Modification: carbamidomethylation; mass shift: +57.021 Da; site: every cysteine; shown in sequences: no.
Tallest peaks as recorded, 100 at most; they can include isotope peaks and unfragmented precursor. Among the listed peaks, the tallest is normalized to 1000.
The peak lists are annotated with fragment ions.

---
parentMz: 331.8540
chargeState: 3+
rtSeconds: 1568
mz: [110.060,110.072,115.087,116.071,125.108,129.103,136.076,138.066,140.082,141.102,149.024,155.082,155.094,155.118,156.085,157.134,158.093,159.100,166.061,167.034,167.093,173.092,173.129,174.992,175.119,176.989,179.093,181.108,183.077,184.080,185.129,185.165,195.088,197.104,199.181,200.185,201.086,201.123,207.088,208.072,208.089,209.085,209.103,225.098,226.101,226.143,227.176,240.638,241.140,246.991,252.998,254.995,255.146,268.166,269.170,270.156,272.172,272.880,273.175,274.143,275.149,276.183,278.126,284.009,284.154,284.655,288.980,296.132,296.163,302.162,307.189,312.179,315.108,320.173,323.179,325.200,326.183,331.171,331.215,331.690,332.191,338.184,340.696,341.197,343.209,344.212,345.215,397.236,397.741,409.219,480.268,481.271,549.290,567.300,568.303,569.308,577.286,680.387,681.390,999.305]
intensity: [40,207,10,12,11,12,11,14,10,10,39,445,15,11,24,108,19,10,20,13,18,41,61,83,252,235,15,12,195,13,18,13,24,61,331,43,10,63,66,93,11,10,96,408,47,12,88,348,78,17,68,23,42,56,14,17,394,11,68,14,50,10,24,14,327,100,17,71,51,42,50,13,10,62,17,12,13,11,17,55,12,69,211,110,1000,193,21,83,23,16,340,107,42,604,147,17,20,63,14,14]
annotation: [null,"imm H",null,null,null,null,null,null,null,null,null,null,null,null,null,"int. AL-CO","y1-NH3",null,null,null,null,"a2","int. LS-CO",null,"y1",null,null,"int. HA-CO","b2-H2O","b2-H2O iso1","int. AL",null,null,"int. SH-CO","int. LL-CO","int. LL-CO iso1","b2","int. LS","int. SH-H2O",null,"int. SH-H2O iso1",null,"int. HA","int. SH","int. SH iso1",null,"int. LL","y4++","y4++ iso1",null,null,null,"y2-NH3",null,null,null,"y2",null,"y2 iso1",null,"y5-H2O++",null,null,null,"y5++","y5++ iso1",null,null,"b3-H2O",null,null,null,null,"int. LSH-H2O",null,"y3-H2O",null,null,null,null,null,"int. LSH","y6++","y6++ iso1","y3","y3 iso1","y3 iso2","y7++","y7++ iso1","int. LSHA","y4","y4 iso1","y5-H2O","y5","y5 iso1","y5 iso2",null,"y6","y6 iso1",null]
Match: EALLSHAPR (confidence 99%)
PTMs: none
Formula: C43H72N14O13
Calculated monoisotopic mass: 992.5403 Da
Explained intensity: 79%
Species: Homo sapiens
Observed mass: 992.540 Da

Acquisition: Organism(s): Homo sapiens. Precursor fragmentation: HCD.